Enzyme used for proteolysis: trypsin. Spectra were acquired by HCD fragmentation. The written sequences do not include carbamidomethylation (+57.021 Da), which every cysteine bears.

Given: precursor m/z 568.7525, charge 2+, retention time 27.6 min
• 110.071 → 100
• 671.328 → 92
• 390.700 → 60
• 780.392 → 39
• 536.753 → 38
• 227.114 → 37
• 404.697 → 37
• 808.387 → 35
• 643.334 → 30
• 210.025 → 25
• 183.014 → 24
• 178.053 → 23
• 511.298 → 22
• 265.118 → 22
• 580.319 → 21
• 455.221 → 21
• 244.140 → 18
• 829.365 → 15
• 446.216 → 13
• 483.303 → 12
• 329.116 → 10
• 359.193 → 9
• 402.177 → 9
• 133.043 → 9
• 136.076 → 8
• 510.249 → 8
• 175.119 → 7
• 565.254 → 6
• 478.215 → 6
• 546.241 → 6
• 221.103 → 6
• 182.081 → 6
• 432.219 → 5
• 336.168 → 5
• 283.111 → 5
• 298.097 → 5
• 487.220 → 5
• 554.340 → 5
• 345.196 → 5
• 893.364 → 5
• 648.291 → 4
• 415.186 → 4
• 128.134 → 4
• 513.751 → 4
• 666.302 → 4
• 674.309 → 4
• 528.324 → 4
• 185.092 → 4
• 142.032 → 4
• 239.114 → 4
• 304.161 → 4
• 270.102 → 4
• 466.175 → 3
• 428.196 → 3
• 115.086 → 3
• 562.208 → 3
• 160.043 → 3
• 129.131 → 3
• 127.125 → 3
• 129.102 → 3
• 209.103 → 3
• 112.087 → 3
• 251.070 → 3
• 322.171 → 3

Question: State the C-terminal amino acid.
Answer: Y, that is, tyrosine.

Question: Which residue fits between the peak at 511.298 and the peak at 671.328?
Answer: Subtraction gives 160.030, which matches the residue mass of cysteine (C) with carbamidomethylation (160.031).

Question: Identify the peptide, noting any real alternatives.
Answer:
1. SRPGLCHM[Oxidation]Y, 98%

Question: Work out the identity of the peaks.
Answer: 182.08: y(1) +Y | 329.12: y(2) +M[Oxidation] | 466.18: y(3) +H | 893.36: y(7) | 244.14: b(2) +SR | 511.30: b(5) +PGL | 671.33: b(6) +C | 336.17: b(6)^2 | 808.39: b(7) +H | 404.70: b(7)^2 | 478.22: b(8)^2 +M[Oxidation] | 265.12: y(2)-64 | 402.18: y(3)-64 | 562.21: y(4)-64 | 829.37: y(7)-64 | 227.11: b(2)-17 | 483.30: a(5) | 643.33: a(6) | 780.39: a(7) | 536.75: parent-64^2 | 270.10: CH-28 internal | 298.10: CH internal | 428.20: PGLC internal | 565.25: PGLCH internal | 110.07: imm H | 112.09: imm R-17 | 133.04: imm C(cam) | 136.08: imm Y

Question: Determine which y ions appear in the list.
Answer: y1, y2, y3 and y7.

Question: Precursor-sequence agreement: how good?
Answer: From the calculated m/z, 568.7524, an error of +0.1 ppm follows.

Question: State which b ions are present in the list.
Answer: b2, b5, b6, b7 and b8.